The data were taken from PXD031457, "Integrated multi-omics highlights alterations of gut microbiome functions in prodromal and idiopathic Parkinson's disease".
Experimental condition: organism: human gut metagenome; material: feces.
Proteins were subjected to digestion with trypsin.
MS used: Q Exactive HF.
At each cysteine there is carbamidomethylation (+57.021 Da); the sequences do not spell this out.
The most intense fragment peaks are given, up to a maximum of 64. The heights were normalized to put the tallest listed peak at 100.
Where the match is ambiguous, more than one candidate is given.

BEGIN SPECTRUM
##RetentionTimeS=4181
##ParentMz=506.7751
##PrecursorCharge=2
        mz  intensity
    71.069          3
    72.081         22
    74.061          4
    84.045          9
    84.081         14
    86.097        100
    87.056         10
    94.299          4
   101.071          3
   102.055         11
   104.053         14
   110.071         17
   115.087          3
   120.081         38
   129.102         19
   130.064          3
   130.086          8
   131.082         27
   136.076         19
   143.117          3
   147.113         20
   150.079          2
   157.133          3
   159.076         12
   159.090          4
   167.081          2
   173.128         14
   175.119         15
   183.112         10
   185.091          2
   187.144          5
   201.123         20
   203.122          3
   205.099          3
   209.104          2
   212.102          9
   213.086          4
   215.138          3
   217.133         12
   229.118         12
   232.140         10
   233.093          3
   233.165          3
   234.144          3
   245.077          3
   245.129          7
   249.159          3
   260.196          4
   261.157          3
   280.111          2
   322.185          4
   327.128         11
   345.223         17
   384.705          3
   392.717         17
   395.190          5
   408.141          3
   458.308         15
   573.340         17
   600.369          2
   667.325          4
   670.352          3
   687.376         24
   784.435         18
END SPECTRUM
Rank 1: LDPNDILGR [99%]
Modified residues: none; Formula: C43H73N13O15; Monoisotopic mass: 1011.5349 Da; Precursor mass error: +0.7 ppm; Cleavages seen: 7 of 8; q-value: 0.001; Measured neutral mass: 1011.536 Da
Marked peaks:
immonium L/I	86.097
immonium N	87.056
y1	175.119
a2	201.123
b2	229.118
y2	232.140
int. DPN	327.128
y3	345.223
y7^2	392.717
y4	458.308
y5	573.340
y6-NH3	670.352
y6	687.376
y7	784.435